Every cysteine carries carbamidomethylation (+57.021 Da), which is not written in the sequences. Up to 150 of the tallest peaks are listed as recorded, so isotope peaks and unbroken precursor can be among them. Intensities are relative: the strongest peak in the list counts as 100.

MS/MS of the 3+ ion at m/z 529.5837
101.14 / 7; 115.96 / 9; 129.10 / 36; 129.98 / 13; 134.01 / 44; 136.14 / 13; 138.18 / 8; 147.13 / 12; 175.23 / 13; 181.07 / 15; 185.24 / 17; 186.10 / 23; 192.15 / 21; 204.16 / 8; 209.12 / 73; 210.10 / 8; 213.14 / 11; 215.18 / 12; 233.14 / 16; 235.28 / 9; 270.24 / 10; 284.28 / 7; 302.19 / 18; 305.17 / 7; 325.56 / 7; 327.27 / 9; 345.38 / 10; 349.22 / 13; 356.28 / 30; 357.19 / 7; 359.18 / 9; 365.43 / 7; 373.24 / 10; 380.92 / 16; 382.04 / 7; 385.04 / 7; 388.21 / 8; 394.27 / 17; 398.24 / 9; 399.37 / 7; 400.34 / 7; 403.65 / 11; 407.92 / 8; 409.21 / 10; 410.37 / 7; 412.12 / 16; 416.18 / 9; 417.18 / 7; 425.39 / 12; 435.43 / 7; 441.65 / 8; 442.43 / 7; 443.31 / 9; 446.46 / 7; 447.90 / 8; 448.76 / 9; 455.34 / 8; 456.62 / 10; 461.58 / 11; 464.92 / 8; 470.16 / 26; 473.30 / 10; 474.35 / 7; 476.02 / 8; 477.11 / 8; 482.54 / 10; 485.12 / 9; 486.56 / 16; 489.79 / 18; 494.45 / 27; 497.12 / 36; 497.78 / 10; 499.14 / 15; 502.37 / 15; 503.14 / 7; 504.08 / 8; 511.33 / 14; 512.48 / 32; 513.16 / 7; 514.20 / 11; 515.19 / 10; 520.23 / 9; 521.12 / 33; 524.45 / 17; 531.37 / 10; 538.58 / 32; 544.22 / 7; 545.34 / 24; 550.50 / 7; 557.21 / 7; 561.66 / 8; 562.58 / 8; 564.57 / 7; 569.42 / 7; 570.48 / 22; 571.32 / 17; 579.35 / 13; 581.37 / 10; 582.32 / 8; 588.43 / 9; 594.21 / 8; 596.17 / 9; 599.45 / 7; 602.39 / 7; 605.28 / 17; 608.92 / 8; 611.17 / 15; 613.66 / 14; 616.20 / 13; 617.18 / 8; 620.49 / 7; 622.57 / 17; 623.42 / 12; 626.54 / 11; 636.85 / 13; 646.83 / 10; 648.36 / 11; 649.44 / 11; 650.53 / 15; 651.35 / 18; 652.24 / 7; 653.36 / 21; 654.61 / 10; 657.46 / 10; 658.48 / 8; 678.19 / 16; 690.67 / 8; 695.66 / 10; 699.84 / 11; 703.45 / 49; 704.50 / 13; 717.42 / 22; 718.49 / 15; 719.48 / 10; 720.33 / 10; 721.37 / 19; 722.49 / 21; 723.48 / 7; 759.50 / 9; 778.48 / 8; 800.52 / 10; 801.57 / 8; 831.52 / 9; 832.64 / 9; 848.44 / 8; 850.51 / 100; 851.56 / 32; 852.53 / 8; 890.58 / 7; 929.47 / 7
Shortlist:
1) GKYTEKDVAM(ox)SQVD (prob. 0.99)
PTMs: oxidation on M10
Formula: C66H107N17O26S
Error: -0.1 ppm
Matched intensity: 9%
Backbone bonds with an ion: 8 of 13
From protein: Ribosomal protein RPL26 (RPL26, A0A125YI80)
Position in protein: 128-141
Precursor neutral mass: 1585.729 Da
Annotation:
* 134.01 = y1
* 136.14 = imm. Y
* 186.10 = b2
* 233.14 = y2
* 349.22 = b3
* 497.12 = b9²⁺
* 569.42 = y10²⁺
* 570.48 = b10²⁺
* 579.35 = b5

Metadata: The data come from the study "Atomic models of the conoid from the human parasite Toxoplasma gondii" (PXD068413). Species: Toxoplasma gondii. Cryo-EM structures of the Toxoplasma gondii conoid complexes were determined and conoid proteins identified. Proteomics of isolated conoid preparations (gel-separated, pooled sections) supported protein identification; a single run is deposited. enzyme=trypsin. Instrument = Orbitrap Eclipse. Low-resolution MS/MS; allow 0.5 m/z on fragment masses.